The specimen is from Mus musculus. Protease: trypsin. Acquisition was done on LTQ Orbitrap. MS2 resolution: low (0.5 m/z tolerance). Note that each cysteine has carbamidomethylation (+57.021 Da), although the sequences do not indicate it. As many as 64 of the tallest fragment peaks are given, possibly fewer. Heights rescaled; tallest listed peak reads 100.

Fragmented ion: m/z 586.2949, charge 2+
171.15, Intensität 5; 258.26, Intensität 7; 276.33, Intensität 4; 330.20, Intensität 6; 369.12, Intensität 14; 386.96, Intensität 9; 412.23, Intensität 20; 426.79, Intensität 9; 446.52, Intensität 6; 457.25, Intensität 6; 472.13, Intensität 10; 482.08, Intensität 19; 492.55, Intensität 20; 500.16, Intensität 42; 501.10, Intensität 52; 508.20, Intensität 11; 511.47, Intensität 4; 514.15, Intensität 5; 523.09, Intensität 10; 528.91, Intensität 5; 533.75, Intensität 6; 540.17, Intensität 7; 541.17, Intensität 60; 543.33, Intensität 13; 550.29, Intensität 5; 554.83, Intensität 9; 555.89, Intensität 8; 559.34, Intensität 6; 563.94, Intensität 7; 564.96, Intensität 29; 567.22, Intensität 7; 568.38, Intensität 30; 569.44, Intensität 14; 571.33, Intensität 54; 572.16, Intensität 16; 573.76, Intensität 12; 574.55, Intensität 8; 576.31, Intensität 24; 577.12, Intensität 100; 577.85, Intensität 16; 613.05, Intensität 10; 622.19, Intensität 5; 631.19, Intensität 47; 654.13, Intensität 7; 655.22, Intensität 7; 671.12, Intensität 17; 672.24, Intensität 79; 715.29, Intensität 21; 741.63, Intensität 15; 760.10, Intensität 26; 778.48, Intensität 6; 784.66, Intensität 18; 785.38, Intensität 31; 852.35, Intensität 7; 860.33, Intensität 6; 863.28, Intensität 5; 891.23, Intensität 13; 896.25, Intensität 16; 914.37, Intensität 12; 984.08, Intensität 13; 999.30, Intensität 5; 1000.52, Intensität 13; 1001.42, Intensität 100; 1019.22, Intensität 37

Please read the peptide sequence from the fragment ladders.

Precursor neutral mass is 1170.575 Da (m/z 586.2949, charge state 2+).

y fragments, read from the C-terminus, starting with one water and one proton (19.018):
y? 412.23: +393.21 = a gap, not read here
y? 541.17: +128.94 = E
y? 672.24: +131.07 = M
y? 785.38: +113.14 = L/I
y? 914.37: +128.99 = E
y? 1001.42: +87.05 = S
Remaining mass between the last y ion and MH+: 170.16 = a gap that may be A + V, or G + L/I (this step gives no order)

Series: b; read from: N-terminus; start: a proton (1.007):
b2 171.15: +170.14 = a gap that may be A + V, or G + L/I (this step gives no order)
b4 386.96: +215.81 = a gap that may be D + T, or E + S (this step gives no order)
b5 500.16: +113.20 = L/I
b6 631.19: +131.03 = M
b8 891.23: +260.04 = a gap that may be E + M, or F + L/I, or L/I + M(+15.99), or P + Y (this step gives no order)
b9 1019.22: +127.99 = K/Q
Last b -> MH+ - H2O (whole peptide): 134.35 = a gap, not read here

b 891.23 plus y 412.23 differs from the neutral mass plus two protons by 130.87 = M

Result: (170.14 Da)SELMEM(K/Q)(134.35 Da), incomplete where a mass is shown. L is written for L/I.

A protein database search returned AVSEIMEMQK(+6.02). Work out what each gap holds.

Gap 170.14 -> AV (170.106)
Gap 134.35 -> K(+6.02) (134.115)
Total: 1170.572 Da calculated, 1170.575 Da from the precursor.

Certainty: very high
Assignments: 577.12 p-H2O++; 1001.42 y(8); 672.24 y(5); 541.17 y(4); 501.10 y(8)++; 631.19 b(6); 500.16 b(5); 1019.22 b(9); 785.38 y(6); 412.23 y(3); 482.08 b(5)-H2O; 369.12 b(4)-H2O; 891.23 b(8); 914.37 y(7); 472.13 a(5); 523.09 y(4)-H2O; 386.96 b(4); 655.22 y(5)-NH3; 654.13 y(5)-H2O; 171.15 b(2); 863.28 a(8)